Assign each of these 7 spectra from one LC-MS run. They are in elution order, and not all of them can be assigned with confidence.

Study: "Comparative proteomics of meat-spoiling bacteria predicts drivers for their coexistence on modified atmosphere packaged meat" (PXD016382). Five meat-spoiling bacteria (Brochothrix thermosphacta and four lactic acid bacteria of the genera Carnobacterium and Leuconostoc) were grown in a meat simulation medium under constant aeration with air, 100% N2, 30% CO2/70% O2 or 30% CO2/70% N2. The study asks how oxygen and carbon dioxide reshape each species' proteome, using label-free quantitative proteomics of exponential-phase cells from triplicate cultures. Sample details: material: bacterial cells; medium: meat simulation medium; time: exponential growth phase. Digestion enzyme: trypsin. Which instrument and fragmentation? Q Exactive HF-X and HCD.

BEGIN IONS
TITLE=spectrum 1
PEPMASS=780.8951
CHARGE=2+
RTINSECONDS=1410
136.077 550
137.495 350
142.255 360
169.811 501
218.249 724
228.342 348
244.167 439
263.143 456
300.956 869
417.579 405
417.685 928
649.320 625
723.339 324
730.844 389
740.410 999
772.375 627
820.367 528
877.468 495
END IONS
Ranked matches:
#1 VYYQEHPERNPK isolated at M+1 [good, 90%]
Formula: C70H102N20O21; Monoisotopic mass: 1558.7528 Da; Bonds covered: 5 of 11; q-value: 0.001
Annotated peaks: y2+ 244.167; y6+ 740.410; y7+ 877.468; y10++ 649.320; y11++ 730.844; b2+ 263.143; b6+ 820.367; Y immonium 136.077

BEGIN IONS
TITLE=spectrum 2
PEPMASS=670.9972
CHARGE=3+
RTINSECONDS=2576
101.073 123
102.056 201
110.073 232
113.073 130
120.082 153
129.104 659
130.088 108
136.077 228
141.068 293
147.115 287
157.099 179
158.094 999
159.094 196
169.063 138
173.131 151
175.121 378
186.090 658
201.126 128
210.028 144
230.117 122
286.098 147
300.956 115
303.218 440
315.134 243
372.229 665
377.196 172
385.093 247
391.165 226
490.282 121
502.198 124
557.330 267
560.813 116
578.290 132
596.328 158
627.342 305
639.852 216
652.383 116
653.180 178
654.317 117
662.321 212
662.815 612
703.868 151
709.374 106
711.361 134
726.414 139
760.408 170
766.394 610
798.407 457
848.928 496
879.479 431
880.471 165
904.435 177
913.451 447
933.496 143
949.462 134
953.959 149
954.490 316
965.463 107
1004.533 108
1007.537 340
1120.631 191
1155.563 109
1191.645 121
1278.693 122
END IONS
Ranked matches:
#1 NAETD[-18.0106]GYSALQLGYQDKR [fair, 80%]
Annotated peaks: y1+ 175.121; y2+ 303.218; y5+ 709.374; y6+ 766.394; y7+ 879.479; y8+ 1007.537; y9+ 1120.631; y9++ 560.813; y10++ 596.328; y11+ 1278.693; y11++ 639.852; y14++ 798.407; y15++ 848.928; y16++ 913.451; b2+ 186.090; b3+ 315.134; y16-H2O++ 904.435; b2-NH3+ 169.063; a2+ 158.094; Q immonium 101.073; E immonium 102.056; Y immonium 136.077

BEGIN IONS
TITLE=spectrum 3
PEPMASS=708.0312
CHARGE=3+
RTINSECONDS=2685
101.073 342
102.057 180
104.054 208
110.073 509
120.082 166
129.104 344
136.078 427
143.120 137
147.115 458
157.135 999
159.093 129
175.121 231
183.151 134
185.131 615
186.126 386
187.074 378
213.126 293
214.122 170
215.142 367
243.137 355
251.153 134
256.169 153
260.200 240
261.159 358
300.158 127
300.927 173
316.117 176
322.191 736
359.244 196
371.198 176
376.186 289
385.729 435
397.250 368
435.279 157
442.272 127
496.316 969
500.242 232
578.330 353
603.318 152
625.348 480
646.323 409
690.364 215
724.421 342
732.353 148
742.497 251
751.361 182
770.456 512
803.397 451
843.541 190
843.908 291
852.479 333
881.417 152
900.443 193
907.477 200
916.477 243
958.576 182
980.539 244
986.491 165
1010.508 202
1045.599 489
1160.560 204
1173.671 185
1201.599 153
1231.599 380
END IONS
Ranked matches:
#1 IAHINASSSEMQQVEHALR isolated at M+1 [firm, 99%]
Formula: C88H145N29O30S; Monoisotopic mass: 2120.0433 Da; Bonds covered: 11 of 18; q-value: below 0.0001; Source protein: mRNA interferase (KII88_01520, A0AB35FX76)
Annotated peaks: y1+ 175.121; y3+ 359.244; y5+ 625.348; y6+ 724.421; y7+ 852.479; y8+ 980.539; y13++ 751.361; y15++ 843.908; y16++ 900.443; y17+++ 646.323; b2+ 185.131; b3+ 322.191; b4+ 435.279; b10+ 1010.508; b7-NH3+ 690.364; a2+ 157.135; Q immonium 101.073; E immonium 102.057; M immonium 104.054; H immonium 110.073

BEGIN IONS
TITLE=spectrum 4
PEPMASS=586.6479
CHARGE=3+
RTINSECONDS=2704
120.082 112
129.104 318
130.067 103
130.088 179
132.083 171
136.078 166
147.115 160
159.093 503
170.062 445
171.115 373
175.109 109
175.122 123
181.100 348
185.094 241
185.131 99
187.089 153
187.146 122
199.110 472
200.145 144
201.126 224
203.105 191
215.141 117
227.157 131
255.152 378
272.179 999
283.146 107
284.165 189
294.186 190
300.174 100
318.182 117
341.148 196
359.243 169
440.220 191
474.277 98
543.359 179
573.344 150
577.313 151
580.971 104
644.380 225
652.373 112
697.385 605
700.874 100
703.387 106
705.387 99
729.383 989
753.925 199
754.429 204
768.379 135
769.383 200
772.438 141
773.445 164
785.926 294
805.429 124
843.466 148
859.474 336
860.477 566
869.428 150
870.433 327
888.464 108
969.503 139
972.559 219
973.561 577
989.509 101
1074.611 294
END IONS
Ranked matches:
#1 WIGPRPETIELM[+15.9949]GNK isolated at M+1 [good, 85%]
Formula: C78H125N21O23S; Monoisotopic mass: 1755.8978 Da; Bonds covered: 5 of 14; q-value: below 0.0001
Annotated peaks: y1+ 147.115; y3+ 318.182; y12++ 700.874; y13++ 729.383; y14++ 785.926; b2+ 300.174; y1-H2O+ 129.104; y1-NH3+ 130.088; y13-CH4SO++ 697.385; y14-CH4SO++ 753.925; a2+ 272.179; W immonium 159.093; y14-CH4SO++ 13C 754.429

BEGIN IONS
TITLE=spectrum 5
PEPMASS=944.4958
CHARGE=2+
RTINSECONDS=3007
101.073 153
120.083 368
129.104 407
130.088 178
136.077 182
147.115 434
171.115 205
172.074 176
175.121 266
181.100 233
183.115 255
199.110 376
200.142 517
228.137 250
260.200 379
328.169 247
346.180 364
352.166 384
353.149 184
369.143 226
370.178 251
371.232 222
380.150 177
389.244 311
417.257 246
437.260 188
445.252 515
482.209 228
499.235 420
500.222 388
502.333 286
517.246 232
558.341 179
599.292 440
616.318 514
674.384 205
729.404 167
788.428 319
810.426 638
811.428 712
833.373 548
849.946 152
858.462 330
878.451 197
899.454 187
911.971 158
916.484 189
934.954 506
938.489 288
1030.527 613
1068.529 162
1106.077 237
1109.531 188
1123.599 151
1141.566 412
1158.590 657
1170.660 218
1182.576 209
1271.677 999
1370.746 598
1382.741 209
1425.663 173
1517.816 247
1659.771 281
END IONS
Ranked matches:
#1 GNPTFVIQNQNGDIEIK isolated at M+1 [firm, 99%]
Formula: C82H131N23O28; Monoisotopic mass: 1885.9534 Da; Bonds covered: 13 of 16; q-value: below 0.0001; Source protein: DUF4097 family beta strand repeat protein (KII88_02240, A0AB35FY60)
Annotated peaks: y1+ 147.115; y2+ 260.200; y3+ 389.244; y4+ 502.333; y6+ 674.384; y7+ 788.428; y8+ 916.484; y9+ 1030.527; y10+ 1158.590; y11+ 1271.677; y12+ 1370.746; y13+ 1517.816; y15++ 858.462; b2+ 172.074; b4+ 370.178; b5+ 517.246; b6+ 616.318; b7+ 729.404; y1-H2O+ 129.104; y1-NH3+ 130.088; y3-H2O+ 371.232; y8-NH3+ 899.454; y10-NH3+ 1141.566; y15-NH3++ 849.946; b4-H2O+ 352.166; b4-NH3+ 353.149; b5-H2O+ 499.235; b5-NH3+ 500.222; b6-NH3+ 599.292; internal PT-CO 171.115; internal PT-H2O 181.100; internal PT 199.110; internal PTF-H2O 328.169; internal PTF 346.180; internal PTFV 445.252; Q immonium 101.073; F immonium 120.083

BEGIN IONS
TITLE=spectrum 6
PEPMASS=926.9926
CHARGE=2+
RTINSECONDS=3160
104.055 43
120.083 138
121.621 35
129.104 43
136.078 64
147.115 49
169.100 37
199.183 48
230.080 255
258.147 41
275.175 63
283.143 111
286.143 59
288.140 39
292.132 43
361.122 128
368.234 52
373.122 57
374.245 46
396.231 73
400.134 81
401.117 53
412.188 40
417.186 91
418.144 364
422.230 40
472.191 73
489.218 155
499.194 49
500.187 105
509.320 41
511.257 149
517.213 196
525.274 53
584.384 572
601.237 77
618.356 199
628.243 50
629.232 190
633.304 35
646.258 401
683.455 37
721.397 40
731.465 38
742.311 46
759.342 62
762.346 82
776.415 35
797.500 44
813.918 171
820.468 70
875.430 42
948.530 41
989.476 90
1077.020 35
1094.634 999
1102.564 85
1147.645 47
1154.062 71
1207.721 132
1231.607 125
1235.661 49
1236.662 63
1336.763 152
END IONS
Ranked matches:
#1 [+57.0215]-GDMGVEIPAENVPLVQK [speculative, 35%]
#2 GD[+57.0215]MGVEIPAENVPLVQK [speculative, 25%]
Same sequence; the site is what is uncertain.
Annotated peaks for the leading candidate: y1+ 147.115; y2+ 275.175; y3+ 374.245; y5+ 584.384; y6+ 683.455; y7+ 797.500; y10+ 1094.634; y11+ 1207.721; y12+ 1336.763; b2+ 230.080; b3+ 361.122; b4+ 418.144; b5+ 517.213; b6+ 646.258; b7+ 759.342; y1-H2O+ 129.104; y2-NH3+ 258.147; b4-H2O+ 400.134; b6-H2O+ 628.243; a5+ 489.218; internal PA 169.100; internal GVE 286.143; internal MGV 288.140; internal PAEN 412.188; internal MGVE 417.186; internal PAENV 511.257; M immonium 104.055

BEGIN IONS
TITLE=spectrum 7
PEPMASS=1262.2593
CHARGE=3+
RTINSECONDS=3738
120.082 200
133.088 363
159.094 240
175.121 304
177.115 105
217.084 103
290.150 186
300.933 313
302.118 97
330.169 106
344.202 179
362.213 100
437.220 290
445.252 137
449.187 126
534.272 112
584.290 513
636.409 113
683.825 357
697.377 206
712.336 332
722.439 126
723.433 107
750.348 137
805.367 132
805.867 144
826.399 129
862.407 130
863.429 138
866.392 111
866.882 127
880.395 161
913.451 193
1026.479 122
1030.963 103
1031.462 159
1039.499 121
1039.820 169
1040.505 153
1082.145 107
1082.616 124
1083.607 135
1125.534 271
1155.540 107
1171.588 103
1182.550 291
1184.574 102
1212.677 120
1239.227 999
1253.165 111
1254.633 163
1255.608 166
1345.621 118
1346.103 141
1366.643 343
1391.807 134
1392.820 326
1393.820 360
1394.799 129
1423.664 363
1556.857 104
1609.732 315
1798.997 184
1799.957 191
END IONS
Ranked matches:
#1 TDIPEGHIYEVEDNFWDIGEGPSGPDSEIFFDR isolated at M+2 [good, 90%]
Formula: C170H236N40O59; Monoisotopic mass: 3781.6696 Da; Bonds covered: 18 of 32; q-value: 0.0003
Annotated peaks: y1+ 175.121; y2+ 290.150; y3+ 437.220; y4+ 584.290; y5+ 697.377; y7+ 913.451; y9+ 1125.534; y10+ 1182.550; y12+ 1366.643; y12++ 683.825; y13+ 1423.664; y13++ 712.336; y15+ 1609.732; y15++ 805.367; b2+ 217.084; b3+ 330.169; b7+ 750.348; b8+ 863.429; b10+ 1155.540; b15++ 880.395; b17++ 1030.963; internal WD 302.118; internal FWD 449.187; internal PEGHI 534.272; F immonium 120.082; W immonium 159.094; y15++ 13C 805.867; b17++ 13C 1031.462